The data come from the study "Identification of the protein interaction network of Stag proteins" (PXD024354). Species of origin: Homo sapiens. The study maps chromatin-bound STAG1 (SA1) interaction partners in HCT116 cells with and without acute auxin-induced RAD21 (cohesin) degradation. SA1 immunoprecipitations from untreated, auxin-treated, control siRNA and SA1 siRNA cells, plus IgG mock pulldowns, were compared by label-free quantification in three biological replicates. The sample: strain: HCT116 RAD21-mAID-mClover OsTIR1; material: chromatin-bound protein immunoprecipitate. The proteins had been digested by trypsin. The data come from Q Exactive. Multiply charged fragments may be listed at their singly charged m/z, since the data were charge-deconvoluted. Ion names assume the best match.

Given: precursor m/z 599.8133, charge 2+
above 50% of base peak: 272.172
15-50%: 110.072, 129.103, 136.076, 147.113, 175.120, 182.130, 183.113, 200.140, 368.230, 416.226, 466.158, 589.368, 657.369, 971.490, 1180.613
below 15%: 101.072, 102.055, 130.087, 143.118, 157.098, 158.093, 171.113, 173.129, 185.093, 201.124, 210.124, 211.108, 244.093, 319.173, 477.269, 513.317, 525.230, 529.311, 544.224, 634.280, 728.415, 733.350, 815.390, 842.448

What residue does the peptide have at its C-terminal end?
It is arginine (R).

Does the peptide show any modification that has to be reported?
Nope.

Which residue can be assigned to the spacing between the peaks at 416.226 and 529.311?
The residue mass of leucine or isoleucine (L/I) is 113.084, which matches the gap of 113.085.

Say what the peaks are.
mz,ion
175.120,y1
416.226,y4
529.311,y5
657.369,y7
842.448,y9
971.490,y10
158.093,y1-NH3
210.124,b2-H2O
211.108,b2-NH3
525.230,b5-NH3
101.072,a1
200.140,a2
102.055,immonium E

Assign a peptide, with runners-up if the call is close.
QVENAGAIGPSR (firm, 99%)

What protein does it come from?
Septin-9 (SEPTIN9, Q9UHD8), residues 118 to 129.

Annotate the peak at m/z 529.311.
m/z 529.311 is y5: the last 5 residues (IGPSR), charge 1+.

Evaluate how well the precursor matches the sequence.
The expected m/z is 599.8124, making the error +1.5 ppm.

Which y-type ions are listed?
y1, y4, y5, y7, y9 and y10.